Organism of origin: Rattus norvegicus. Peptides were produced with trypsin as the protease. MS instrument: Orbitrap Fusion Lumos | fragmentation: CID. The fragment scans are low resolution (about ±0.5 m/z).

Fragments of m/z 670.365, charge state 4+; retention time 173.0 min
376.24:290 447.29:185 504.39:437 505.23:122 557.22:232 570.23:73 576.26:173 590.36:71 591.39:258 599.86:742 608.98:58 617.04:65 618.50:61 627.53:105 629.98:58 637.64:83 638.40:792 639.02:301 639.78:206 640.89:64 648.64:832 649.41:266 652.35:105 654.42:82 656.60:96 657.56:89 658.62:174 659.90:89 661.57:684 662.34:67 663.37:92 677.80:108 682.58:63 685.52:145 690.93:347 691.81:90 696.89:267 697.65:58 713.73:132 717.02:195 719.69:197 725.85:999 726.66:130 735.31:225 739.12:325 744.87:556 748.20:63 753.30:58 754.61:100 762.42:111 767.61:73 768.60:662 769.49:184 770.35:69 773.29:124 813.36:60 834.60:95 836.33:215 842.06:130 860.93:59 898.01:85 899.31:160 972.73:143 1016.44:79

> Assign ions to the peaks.
376.24 -> y1, 447.29 -> y2, 504.39 -> y3, 591.39 -> y4, 570.23 -> y10++, 617.04 -> b8++, 685.52 -> b9++, 713.73 -> b10++, 557.22 -> b12+++, 899.31 -> b14++, 599.86 -> b14+++, 725.85 -> b18+++, 744.87 -> b19+++, 768.60 -> b20+++, 735.31 -> y6 or b3, 972.73 -> y18++ or b15++, 505.23 -> y3 M+1

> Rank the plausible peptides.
{"[+229.1629]-WRYPSLSLHGIEGAFSGSGAK[+229.1629]": "99%"}

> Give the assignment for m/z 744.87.
Peak at m/z 744.87, assigned b19+++: the first 19 residues (WRYPSLSLHGIEGAFSGSG), charge 3+.

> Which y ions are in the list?
y1, y2, y3, y4 and y10.